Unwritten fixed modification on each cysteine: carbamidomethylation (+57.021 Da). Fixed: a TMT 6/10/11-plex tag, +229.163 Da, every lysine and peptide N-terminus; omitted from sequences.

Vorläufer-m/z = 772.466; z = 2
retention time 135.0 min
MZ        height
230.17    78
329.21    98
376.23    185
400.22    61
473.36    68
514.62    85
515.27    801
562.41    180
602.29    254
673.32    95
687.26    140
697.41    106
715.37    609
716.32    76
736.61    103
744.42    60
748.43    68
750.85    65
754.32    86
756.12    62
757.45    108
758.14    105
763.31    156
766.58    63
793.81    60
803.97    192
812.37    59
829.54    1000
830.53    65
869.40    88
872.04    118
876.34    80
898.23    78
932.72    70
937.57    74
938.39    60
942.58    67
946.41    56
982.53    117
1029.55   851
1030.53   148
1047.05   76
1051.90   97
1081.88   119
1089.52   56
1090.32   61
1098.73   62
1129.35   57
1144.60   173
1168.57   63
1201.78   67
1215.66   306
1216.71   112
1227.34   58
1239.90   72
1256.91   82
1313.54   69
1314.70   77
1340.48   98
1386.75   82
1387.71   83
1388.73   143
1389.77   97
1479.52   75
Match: VADSLPGLWK
Chance of being right: 99%
Share of listed intensity explained: 61%
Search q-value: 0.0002
Source protein: Multimerin-2 (MMRN2, Q9H8L6)
Residues: 191-200
Taxon: Homo sapiens
Neutral mass: 1542.917 Da
Assigned peaks: 329.21 = b1; 376.23 = y1; 400.22 = b2; 515.27 = b3; 562.41 = y2; 602.29 = b4; 697.41 = b5-H2O; 715.37 = b5; 716.32 = b5 M+1; 763.31 = prec-H2O(2+); 829.54 = y5; 830.53 = y5 M+1; 869.40 = b7; 942.58 = y6; 982.53 = b8; 1029.55 = y7; 1030.53 = y7 M+1; 1144.60 = y8; 1168.57 = b9; 1215.66 = y9; 1216.71 = y9 M+1

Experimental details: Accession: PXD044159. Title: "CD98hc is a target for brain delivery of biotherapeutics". This sample is of Homo sapiens origin. The protein sample was treated with trypsin for digestion. Instrument: Orbitrap Fusion, CID. Low-resolution MS/MS; allow 0.5 m/z on fragment masses.